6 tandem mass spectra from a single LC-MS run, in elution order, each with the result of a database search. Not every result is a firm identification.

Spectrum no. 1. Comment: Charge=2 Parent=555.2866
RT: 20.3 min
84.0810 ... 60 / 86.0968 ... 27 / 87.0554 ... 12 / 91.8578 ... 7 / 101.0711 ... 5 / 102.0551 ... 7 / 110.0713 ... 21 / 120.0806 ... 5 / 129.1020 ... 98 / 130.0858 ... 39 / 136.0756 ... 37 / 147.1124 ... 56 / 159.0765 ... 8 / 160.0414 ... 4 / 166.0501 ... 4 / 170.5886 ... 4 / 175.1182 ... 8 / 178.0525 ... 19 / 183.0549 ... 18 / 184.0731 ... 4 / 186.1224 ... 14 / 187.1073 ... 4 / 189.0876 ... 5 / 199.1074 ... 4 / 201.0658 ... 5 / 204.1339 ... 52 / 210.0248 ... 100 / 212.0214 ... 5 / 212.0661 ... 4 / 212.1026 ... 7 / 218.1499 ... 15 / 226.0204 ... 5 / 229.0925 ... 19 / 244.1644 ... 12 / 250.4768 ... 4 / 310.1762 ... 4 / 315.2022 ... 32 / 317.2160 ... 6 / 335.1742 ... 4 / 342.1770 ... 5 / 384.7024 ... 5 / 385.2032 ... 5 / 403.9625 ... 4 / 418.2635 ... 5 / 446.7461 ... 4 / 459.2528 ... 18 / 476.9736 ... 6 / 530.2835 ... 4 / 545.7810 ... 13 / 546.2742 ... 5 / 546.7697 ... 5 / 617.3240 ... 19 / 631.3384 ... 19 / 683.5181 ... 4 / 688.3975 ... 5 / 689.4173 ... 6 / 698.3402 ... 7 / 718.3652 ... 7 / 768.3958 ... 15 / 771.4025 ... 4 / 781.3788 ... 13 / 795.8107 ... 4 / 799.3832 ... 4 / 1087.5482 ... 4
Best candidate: NNLHGQELGK (prob. 90%)
Molecular formula: C46H76N16O16
Share of listed intensity explained: 51%
Bond coverage: 6 of 9
Identified fragments:
129.1020: y1-H2O
84.0810: immonium K-NH3
147.1124: y1
204.1339: y2
130.0858: y1-NH3
86.0968: immonium L/I
110.0713: immonium H
229.0925: b2
631.3384: y6
768.3958: y7
186.1224: y2-H2O
87.0554: a1
102.0551: immonium E
317.2160: y3
546.7697: p-NH3(2+)
385.2032: y7(2+) isotope
384.7024: y7(2+)
101.0711: immonium Q
342.1770: b3
187.1073: y2-NH3
212.0661: b2-NH3

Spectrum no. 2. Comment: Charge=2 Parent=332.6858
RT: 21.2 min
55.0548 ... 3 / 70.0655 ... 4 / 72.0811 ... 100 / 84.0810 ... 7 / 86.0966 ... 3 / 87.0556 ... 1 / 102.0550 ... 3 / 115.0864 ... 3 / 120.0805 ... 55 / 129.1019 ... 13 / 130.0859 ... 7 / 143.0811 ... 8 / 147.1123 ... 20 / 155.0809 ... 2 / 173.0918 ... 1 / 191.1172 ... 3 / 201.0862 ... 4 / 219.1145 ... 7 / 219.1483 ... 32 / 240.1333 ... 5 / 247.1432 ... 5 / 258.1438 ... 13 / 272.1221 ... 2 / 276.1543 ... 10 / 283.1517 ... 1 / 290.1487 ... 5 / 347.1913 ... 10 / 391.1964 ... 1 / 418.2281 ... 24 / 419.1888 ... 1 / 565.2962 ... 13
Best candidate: not identified

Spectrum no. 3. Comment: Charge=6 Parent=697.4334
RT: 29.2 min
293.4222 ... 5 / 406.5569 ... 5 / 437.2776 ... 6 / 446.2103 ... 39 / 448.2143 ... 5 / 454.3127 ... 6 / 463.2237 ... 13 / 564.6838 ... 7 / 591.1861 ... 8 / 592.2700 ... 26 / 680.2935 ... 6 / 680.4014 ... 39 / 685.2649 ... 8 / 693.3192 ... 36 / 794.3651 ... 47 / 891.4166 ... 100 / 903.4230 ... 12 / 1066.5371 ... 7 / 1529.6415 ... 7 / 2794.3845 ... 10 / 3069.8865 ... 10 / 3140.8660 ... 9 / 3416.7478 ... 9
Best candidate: unidentified

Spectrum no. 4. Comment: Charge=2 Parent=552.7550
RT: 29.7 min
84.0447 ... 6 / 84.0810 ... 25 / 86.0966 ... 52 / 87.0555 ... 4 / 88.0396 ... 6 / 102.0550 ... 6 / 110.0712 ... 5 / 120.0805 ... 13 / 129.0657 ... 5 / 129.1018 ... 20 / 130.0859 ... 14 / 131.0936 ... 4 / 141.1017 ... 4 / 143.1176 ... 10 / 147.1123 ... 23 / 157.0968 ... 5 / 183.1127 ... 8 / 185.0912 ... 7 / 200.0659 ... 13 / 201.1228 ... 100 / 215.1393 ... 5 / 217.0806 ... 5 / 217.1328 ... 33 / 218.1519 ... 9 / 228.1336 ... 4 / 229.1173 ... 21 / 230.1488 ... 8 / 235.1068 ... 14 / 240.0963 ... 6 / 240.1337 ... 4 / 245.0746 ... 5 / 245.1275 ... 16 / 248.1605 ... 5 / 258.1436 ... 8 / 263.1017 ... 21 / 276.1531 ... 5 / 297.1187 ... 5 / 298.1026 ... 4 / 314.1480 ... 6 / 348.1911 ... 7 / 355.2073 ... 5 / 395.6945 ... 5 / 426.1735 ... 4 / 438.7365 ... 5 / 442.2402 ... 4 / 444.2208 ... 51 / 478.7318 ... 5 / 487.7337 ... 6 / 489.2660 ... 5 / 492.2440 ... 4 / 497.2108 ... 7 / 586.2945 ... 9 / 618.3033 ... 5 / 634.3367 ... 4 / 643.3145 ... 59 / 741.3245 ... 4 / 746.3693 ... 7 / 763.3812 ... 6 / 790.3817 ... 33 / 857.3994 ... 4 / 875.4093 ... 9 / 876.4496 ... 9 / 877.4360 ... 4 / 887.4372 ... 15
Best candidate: unidentified

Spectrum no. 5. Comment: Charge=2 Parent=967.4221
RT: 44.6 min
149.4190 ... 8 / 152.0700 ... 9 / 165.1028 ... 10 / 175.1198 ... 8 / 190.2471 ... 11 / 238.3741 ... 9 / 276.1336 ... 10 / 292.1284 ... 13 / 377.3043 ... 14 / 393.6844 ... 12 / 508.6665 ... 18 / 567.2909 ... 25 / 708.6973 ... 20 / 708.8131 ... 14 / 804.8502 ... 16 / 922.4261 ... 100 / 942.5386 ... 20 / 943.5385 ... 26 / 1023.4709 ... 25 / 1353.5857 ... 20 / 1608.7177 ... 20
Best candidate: unassigned

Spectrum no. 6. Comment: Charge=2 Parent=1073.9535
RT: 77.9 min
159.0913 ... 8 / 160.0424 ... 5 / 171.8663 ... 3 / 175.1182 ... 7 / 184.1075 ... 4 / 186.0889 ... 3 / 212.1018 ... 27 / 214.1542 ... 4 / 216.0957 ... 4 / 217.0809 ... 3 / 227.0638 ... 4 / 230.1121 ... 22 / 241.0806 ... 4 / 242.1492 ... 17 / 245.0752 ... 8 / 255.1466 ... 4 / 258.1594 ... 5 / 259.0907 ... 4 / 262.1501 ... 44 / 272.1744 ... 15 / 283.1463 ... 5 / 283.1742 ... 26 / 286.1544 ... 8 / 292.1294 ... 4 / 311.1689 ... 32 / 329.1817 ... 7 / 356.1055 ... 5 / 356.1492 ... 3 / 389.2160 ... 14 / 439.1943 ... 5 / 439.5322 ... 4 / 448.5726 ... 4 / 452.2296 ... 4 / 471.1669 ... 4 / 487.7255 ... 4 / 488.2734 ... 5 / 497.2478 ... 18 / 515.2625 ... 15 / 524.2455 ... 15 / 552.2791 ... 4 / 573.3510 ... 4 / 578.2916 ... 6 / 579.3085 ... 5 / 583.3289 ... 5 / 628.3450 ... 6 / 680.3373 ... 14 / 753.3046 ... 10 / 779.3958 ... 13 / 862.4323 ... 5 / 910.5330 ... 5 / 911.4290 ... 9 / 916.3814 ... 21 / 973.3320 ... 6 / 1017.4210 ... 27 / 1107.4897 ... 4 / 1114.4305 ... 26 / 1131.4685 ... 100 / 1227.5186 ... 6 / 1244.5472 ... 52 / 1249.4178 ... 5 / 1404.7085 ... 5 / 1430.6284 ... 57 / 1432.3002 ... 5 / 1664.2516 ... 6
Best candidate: no confident match

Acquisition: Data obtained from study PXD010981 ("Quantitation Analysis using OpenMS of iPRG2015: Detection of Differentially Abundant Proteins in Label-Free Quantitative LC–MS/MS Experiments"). The specimen is from Saccharomyces cerevisiae. Experimental condition: strain: S288c (ATCC 204508); material: tryptic digest of whole cells with spiked-in protein digests; spike-in mixture: sample 1. Digestion enzyme: trypsin. MS2 spectra: HCD, acquired on Q Exactive.